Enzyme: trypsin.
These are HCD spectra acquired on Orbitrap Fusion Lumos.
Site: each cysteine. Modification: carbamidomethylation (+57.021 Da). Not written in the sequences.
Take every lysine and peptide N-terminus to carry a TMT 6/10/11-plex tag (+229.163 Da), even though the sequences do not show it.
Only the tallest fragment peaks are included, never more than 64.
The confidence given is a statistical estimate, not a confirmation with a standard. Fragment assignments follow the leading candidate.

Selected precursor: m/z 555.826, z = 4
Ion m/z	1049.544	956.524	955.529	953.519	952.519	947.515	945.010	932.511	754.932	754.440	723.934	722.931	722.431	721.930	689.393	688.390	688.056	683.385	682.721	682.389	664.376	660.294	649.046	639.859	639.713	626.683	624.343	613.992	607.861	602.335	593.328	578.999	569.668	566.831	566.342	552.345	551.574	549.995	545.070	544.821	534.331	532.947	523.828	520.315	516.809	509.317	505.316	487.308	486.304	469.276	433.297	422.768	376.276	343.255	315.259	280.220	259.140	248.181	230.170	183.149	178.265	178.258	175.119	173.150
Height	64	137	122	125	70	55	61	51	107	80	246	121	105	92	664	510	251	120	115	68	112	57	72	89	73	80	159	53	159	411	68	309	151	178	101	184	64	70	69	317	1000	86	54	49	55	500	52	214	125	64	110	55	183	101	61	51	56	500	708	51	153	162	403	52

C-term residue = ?
Arginine, written R.

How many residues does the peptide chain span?
It has 14 residues.

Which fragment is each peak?
ion	m/z
whole tag	230.170
y7++	509.317
b7++	602.335
y1+	175.119
b6++	544.821
b10+++	578.999
b5++	487.308
y8++	566.831
y9++	624.343
y4+	486.304
b13+++	682.721
b1+	343.255
y13+++	626.683
b12+++	649.046
b7-H2O++	593.328
y4-NH3+	469.276
prec-NH3++++	551.574
a1+	315.259
y2-NH3+	259.140

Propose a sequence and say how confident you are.
#1 LTKGDDDSSKPITR, 0.99

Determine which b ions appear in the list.
b1, b5, b6, b7, b10, b12 and b13.

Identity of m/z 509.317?
Identity of m/z 509.317: y7++ - the last 7 residues (SSKPITR), charge 2+.